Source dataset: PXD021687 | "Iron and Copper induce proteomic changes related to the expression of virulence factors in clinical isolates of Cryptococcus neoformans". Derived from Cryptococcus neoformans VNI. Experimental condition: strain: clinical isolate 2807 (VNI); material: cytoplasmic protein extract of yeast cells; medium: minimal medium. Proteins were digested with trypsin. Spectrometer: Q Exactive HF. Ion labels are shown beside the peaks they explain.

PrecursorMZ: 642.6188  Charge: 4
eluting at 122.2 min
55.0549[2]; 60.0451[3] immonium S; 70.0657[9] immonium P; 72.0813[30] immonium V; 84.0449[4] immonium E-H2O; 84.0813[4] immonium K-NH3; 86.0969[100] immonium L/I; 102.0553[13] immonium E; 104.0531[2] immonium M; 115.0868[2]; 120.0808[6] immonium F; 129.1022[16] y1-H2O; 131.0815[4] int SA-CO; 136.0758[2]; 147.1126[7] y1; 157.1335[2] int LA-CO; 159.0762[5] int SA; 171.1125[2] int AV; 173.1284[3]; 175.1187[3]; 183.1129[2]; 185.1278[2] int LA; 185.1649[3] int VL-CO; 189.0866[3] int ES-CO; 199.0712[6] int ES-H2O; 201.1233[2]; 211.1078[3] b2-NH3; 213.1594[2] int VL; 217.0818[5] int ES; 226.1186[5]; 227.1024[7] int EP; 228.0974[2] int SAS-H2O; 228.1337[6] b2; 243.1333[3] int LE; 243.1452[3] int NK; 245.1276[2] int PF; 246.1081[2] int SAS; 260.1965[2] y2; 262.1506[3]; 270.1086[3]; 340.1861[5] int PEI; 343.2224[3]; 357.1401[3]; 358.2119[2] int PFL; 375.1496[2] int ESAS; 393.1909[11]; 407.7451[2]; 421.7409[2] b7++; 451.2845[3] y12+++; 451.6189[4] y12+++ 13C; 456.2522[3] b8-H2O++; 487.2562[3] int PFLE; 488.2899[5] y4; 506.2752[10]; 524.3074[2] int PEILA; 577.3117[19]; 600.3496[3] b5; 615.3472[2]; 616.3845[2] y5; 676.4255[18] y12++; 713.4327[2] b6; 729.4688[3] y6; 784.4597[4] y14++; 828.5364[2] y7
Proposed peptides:
  LNKPFLESASEPEILAVLKPMIK - confident
Mass error: +0.6 ppm | Matched intensity: 81% | Cleavages seen: 12 of 22 | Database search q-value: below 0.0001 | Source protein: assimilatory sulfite reductase (NADPH) (CNAG_05070, J9VNZ3) | Residues: 1307-1329 | Measured neutral mass: 2566.446 Da